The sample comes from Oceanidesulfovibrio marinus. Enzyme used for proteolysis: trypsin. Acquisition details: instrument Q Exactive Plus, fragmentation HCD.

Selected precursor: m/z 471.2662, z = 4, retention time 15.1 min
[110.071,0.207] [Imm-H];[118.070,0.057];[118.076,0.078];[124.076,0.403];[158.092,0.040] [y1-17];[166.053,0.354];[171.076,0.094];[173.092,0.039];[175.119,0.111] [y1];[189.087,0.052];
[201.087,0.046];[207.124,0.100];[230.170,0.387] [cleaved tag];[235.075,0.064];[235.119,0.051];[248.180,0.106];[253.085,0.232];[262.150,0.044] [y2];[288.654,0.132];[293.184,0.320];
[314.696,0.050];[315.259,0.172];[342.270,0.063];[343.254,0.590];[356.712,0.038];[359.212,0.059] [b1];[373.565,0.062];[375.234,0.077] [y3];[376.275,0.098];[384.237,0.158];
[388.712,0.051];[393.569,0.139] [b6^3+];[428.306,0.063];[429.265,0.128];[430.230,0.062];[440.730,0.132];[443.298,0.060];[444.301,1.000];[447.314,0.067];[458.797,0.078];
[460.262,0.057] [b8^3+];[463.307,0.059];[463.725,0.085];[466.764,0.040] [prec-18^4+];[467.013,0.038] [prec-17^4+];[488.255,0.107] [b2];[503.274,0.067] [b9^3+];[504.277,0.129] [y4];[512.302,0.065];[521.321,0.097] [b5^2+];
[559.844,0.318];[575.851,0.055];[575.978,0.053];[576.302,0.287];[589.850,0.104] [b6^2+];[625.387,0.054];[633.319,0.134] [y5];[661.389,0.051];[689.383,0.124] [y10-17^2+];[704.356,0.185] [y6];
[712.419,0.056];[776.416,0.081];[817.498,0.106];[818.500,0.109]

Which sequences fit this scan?
(+229.16)-EEVK(+229.16)PHAEELSR
Probability correct: 0.99

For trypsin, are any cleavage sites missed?
No.

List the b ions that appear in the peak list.
b1, b2, b5, b6, b8 and b9.

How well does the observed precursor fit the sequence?
The computed m/z is 471.2663; the error is therefore -0.3 ppm.